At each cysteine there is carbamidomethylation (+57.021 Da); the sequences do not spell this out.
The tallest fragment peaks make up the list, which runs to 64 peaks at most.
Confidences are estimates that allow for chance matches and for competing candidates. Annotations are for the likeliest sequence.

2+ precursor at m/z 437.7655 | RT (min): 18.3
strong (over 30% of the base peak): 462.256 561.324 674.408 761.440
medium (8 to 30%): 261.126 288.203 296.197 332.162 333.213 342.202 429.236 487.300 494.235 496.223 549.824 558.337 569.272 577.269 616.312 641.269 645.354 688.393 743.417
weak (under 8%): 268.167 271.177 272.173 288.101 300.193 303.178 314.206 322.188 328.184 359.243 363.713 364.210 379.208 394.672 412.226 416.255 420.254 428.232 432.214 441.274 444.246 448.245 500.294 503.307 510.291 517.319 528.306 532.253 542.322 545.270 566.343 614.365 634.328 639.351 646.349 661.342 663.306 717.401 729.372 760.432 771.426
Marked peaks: y7 at 761.44 | y6 at 674.41 | y5 at 561.32 | y4 at 462.26 | int SLVE at 429.24 | y3 at 333.21 | int LVE at 342.20 | b3-H2O at 296.20 | y4-H2O at 444.25 | int SLV at 300.19 | b5 at 542.32 | int VEV at 328.18 | b3 at 314.21
Candidate sequences: {"LSLVEVSK": "firm, 99%"}
PTMs: none
Calculated monoisotopic mass: 873.5171 Da
Observed mass: 873.516 Da

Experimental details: organism=Myxococcus xanthus. The study asks how the diguanylate cyclase DmxA is recruited to the cell division site in Myxococcus xanthus and how its cytokinesis-timed c-di-GMP burst yields phenotypically similar daughter cells. Proximity labelling with miniTurbo-tagged baits (DmxA, FtsK) versus an sfGFP-miniTurbo control was used in cephalexin-treated cells to find divisome partners. Experimental condition: material: cells; treatment: biotin 100 µM and cephalexin 35 µg/ml; time: 4 h; medium: 1% CTT liquid medium; extract: streptavidin enrichment of biotinylated proteins, on-bead tryptic digest. Digestion protease: trypsin. The measurements used Orbitrap Exploris 480 as the mass spectrometer and HCD for fragmentation.